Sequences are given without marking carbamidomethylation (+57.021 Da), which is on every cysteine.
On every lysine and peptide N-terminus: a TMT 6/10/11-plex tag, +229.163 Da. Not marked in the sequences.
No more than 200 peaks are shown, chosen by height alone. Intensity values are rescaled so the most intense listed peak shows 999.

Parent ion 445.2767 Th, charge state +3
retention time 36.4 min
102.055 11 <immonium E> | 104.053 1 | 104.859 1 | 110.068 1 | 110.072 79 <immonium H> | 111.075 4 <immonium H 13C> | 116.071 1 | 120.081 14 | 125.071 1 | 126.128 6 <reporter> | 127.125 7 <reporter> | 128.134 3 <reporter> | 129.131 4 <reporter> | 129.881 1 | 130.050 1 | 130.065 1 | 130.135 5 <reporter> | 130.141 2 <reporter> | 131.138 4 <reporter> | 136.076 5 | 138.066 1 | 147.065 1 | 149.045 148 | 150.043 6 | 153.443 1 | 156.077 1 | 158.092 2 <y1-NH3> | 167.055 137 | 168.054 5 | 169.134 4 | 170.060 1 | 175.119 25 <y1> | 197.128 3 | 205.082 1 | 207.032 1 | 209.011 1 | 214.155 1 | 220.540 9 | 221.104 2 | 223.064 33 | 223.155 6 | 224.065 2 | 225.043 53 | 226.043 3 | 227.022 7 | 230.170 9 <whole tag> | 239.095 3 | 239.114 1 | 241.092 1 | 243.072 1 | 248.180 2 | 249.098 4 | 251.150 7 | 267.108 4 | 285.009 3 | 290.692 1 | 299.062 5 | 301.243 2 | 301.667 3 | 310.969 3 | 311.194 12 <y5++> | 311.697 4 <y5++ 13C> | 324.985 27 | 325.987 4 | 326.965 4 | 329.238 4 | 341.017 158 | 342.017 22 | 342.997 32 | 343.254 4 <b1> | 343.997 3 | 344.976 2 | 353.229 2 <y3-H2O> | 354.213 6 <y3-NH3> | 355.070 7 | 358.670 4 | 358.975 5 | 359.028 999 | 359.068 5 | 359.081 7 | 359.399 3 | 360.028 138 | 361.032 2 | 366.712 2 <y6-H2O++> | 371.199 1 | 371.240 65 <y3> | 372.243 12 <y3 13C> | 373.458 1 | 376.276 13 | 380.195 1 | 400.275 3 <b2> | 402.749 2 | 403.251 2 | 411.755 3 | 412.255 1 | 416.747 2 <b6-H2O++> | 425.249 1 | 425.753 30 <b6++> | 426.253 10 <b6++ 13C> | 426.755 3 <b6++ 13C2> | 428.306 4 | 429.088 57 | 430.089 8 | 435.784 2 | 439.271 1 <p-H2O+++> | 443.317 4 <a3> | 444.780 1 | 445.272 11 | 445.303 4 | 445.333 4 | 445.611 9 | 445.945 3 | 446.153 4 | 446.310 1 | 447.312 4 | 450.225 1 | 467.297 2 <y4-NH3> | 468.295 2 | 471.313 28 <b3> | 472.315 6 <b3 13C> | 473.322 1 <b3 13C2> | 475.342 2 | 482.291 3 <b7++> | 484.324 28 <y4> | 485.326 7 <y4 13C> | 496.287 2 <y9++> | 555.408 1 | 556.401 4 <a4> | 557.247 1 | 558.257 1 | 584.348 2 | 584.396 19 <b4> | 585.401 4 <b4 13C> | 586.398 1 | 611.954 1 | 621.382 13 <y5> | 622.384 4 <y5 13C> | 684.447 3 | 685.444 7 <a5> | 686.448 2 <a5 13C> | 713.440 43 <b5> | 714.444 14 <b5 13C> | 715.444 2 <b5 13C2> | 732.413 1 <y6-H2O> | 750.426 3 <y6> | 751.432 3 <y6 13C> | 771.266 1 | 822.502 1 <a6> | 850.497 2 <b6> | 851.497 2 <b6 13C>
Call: LGALEHLPVR
Estimated confidence: firm
Modifications: only the fixed ones
Chemical formula: C58[13C]4H105N16[15N]O15
Error: +0.2 ppm
Intensity explained: 20%
Protein: ArsR family transcriptional regulator (DQK91_04370, A0A6P1ZJZ1)
Position in protein: 198-207
Organism: Oceanidesulfovibrio marinus
Measured neutral mass: 1332.808 Da

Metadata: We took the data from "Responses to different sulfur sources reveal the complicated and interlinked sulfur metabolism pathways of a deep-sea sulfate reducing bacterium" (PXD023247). The sample originates from Oceanidesulfovibrio marinus. The sample: run type: fraction series; strain: CS1; material: cells. The enzyme used for digestion was trypsin. Fragmentation by HCD; spectra measured on Q Exactive Plus.